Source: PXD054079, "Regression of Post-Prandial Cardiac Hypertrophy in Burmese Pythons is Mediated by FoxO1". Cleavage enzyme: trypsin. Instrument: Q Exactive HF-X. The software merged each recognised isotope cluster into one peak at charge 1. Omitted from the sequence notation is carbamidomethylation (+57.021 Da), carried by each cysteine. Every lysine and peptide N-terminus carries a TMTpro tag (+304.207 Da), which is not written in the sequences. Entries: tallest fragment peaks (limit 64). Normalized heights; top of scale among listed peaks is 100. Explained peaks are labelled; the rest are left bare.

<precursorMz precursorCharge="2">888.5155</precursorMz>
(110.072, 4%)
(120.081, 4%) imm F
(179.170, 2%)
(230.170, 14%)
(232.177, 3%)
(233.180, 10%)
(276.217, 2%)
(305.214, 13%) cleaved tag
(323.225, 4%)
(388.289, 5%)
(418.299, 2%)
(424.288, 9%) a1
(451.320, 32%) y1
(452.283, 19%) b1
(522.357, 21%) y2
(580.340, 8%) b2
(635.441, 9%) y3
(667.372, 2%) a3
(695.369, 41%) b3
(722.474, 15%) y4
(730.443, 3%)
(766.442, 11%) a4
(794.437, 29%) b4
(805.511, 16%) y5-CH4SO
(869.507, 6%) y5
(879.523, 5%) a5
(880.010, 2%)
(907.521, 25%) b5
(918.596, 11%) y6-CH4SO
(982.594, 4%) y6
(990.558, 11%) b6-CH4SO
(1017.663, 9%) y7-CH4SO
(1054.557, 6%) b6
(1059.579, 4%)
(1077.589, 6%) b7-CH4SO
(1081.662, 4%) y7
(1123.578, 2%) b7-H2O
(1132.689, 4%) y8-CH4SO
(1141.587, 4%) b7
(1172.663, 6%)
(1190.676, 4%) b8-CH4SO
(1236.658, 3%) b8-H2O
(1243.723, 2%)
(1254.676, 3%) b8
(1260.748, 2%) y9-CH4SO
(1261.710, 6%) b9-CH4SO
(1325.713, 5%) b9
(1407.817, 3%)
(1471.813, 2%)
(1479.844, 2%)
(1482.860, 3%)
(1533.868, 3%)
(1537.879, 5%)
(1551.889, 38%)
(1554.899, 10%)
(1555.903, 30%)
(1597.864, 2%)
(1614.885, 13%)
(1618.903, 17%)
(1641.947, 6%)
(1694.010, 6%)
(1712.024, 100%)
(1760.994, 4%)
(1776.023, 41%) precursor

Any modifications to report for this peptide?
Yes, the peptide has oxidation on M6.

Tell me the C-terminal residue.
Lysine [K].

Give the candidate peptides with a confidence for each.
* FQDVLM[Oxidation]SLAK - firm, 99%

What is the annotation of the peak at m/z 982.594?
The ion y6 gives the peak at m/z 982.594; it corresponds to the last 6 residues (LMSLAK), charge 1+.

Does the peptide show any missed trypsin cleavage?
Zero missed sites.

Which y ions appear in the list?
y1, y2, y3, y4, y5, y6 and y7.

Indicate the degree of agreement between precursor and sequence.
Calculation gives m/z 888.5147, hence an error of +0.9 ppm.